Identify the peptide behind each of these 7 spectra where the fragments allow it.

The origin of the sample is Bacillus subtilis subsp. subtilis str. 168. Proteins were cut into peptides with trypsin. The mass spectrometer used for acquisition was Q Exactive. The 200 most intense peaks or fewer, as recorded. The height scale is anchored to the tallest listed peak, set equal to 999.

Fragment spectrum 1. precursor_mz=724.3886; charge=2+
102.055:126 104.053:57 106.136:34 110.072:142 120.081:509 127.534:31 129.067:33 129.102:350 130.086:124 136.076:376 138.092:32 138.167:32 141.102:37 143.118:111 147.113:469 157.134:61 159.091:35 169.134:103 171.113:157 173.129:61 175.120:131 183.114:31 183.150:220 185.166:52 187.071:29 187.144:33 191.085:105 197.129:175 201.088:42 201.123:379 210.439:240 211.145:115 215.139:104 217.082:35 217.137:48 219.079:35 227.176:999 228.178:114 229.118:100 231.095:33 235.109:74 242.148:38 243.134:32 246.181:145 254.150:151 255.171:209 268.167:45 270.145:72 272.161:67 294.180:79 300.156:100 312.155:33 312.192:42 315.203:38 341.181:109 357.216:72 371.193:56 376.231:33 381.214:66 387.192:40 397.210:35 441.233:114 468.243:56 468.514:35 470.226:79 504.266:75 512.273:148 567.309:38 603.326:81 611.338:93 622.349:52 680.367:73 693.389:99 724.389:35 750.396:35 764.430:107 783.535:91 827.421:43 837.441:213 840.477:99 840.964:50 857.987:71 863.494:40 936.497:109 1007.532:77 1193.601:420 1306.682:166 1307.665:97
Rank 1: unidentified

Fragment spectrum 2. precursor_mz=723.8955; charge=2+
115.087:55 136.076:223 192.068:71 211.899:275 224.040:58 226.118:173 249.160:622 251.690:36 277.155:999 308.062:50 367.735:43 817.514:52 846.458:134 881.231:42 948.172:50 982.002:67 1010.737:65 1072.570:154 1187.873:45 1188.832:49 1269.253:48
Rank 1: IYVPQTGEVIAEK 60%
Matched peaks:
277.155,b2
249.160,a2
136.076,imm. Y
226.118,int. PQ
846.458,y8

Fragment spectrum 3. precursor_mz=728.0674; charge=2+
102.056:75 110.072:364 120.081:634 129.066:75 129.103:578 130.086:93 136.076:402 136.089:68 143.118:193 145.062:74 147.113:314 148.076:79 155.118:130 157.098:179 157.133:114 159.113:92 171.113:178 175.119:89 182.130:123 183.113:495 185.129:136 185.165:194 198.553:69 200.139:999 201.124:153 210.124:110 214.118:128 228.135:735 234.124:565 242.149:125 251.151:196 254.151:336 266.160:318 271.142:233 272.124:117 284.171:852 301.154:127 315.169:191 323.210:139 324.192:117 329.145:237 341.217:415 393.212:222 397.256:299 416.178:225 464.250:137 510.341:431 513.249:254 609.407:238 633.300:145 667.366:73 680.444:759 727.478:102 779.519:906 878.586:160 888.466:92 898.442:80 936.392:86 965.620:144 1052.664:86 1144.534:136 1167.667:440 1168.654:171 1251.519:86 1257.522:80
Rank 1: no peptide assigned

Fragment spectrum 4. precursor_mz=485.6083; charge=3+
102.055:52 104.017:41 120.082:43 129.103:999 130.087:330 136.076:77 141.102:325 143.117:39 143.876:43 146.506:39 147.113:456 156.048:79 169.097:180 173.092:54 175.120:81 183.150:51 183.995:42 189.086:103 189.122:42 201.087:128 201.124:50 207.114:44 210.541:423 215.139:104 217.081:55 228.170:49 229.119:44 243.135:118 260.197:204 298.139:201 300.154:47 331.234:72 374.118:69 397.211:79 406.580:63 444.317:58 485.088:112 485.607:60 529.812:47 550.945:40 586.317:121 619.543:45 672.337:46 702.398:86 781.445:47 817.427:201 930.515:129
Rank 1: no peptide assigned

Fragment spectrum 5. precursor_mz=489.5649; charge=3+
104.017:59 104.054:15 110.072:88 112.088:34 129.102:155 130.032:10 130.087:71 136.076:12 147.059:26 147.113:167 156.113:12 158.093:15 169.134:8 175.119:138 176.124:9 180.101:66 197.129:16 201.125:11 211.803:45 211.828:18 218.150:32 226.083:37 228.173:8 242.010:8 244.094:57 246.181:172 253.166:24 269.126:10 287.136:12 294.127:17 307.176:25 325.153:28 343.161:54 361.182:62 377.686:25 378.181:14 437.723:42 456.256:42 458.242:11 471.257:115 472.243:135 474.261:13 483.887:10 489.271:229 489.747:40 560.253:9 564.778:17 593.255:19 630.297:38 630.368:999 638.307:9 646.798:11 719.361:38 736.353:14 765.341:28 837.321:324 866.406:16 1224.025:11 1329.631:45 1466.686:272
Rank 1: C[+71.0371]FRDEDLRADR 90%
Taxon: Bacillus subtilis
Matched peaks:
630.368,y5
837.321,b6
1466.686,precursor
175.119,y1
361.182,y3
456.256,int. DLRA
437.723,y7²⁺
112.088,imm. R-NH3
147.059,a1
307.176,y5-NH3²⁺
593.255,b4
564.778,y9-NH3²⁺
294.127,a2
158.093,y1-NH3
483.887,precursor-NH3³⁺
176.124,y1 13C
638.307,y10-NH3²⁺

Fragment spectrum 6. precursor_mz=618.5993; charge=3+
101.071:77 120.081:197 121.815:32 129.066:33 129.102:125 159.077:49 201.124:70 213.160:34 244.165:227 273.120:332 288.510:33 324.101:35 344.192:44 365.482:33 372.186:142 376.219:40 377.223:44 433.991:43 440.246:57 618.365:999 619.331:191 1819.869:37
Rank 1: GTFTM[+15.9949]HM[+15.9949]DHYEEVPK 60%
Matched peaks:
244.165,y2
120.081,imm. F
129.102,y1-H2O
159.077,b2

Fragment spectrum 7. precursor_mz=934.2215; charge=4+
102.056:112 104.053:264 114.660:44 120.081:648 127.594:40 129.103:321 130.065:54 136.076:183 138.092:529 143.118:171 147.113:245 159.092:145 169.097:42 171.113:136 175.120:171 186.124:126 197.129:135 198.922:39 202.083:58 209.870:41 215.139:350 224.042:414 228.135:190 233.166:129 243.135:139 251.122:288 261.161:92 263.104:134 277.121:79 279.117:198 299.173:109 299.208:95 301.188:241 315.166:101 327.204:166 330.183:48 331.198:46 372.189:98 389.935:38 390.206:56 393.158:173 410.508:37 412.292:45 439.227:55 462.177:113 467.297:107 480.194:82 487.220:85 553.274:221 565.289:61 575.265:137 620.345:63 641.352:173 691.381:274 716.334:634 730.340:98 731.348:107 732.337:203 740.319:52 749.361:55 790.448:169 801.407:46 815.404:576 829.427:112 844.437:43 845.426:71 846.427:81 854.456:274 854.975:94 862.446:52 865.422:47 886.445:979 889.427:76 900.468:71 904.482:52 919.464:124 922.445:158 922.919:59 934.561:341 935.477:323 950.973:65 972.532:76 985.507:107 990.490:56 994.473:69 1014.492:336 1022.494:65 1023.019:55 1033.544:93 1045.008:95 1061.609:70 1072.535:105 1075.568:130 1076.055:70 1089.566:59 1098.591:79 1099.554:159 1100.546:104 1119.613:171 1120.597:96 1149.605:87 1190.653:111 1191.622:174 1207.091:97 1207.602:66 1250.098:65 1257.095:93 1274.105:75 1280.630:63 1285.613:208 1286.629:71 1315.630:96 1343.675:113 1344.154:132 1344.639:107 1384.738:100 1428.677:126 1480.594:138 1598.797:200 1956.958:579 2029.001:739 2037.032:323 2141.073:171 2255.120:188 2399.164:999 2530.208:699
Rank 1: MFNSIGVIGLGVM[+15.9949]GSNIALNMANKGENVAVYNYTR 98%
Molecular formula: C162H261N45O50S3; Explained intensity: 48%; Backbone bonds with an ion: 24 of 34; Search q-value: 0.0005; Taxon: Bacillus subtilis
Matched peaks:
2399.164,y22
886.445,y7
120.081,imm. F
716.334,y5
1956.958,y17
815.404,y6
1014.492,y18²⁺
251.122,a2
104.053,imm. M
553.274,y4
1285.613,y11
732.337,b7-NH3
1598.797,y14
279.117,b2
228.135,int. NI
2255.120,y20
136.076,imm. Y
393.158,b3
175.120,y1
2141.073,y19
143.118,int. IG-CO
327.204,int. GVIG
1099.554,y9
922.445,y16²⁺
575.265,b5-H2O
171.113,int. IG
186.124,int. KG
919.464,b9
462.177,b4-H2O
102.056,imm. E
299.173,int. NIA
731.348,b7-H2O
985.507,y8
1072.535,b11-NH3
315.166,int. NSI
372.189,int. NSIG
480.194,b4
845.426,b8-NH3
1089.566,b11
202.083,int. NS
439.227,y3
749.361,b7
862.446,b8
865.422,y15²⁺
844.437,b8-H2O